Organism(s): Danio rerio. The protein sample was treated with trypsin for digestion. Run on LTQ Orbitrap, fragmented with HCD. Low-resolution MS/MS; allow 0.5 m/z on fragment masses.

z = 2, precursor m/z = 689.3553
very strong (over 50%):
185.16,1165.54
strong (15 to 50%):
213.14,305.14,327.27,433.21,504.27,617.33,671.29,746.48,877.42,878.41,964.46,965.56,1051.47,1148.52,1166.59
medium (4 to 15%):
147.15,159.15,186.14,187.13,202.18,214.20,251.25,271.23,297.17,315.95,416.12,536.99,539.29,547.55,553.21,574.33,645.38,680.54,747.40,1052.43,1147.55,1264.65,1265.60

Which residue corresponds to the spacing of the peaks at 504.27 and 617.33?
The residue matching the gap of 113.06 is leucine or isoleucine (L/I), residue mass 113.08.

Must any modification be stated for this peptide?
No, none.

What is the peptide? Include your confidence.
{"IVNSSMELAQSAK": "99%"}

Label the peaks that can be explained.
{"147.15": "y1", "305.14": "y3", "433.21": "y4", "504.27": "y5", "617.33": "y6", "746.48": "y7", "877.42": "y8", "964.46": "y9", "1051.47": "y10", "1165.54": "y11", "1264.65": "y12", "213.14": "b2", "327.27": "b3", "416.12": "y4-NH3", "1147.55": "y11-H2O", "1148.52": "y11-NH3", "574.33": "y11-H2O++", "185.16": "a2", "680.54": "p-H2O++", "747.40": "y7 13C", "878.41": "y8 13C", "965.56": "y9 13C", "1052.43": "y10 13C", "1166.59": "y11 13C", "1265.60": "y12 13C"}

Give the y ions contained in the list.
y1, y3, y4, y5, y6, y7, y8, y9, y10, y11 and y12.

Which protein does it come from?
Transformation/transcription domain-associated protein (trrap, A0A0R4ITC5), residues 728 to 740.

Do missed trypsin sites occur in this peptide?
The peptide contains none.